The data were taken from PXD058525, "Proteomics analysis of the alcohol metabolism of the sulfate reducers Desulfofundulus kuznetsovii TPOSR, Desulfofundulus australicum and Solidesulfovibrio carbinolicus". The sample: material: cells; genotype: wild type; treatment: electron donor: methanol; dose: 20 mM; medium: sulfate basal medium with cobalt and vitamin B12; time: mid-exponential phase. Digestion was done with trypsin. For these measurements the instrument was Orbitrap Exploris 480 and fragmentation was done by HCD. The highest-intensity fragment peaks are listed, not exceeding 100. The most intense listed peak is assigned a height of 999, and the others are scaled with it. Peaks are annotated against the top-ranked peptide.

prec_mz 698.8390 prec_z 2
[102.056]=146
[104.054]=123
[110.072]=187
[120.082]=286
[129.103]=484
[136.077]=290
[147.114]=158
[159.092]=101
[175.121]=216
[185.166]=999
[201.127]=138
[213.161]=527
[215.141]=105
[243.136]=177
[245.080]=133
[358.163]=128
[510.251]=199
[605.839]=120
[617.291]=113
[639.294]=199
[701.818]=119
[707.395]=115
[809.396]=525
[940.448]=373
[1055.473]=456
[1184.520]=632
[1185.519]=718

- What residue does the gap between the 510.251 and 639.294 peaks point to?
  They sit 129.043 apart, and that matches glutamate (E) (residue mass 129.043).

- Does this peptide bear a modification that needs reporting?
  No, none to report.

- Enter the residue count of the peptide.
  The peptide has 12 residues.

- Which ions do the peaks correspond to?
  175.12 = y1 +R; 510.25 = y4 +FGM; 639.29 = y5 +E; 809.40 = y7 +GL; 940.45 = y8 +M; 1055.47 = y9 +D; 1184.52 = y10 +E; 213.16 = b2 +VL; 185.17 = a2; 215.14 = internal-LE-CO; 243.14 = internal-LE; 245.08 = internal-ED; 358.16 = internal-LED; 102.06 = immonium E; 104.05 = immonium M; 120.08 = immonium F; 1185.52 = y10+i

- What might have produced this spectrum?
  VLEDMGLEFGMR - 0.99

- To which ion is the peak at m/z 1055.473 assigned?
  That's y9 at m/z 1055.473, in other words the last 9 residues (DMGLEFGMR), charge 1+.

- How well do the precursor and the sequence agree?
  The m/z calculates to 698.8336, so the error is +7.7 ppm.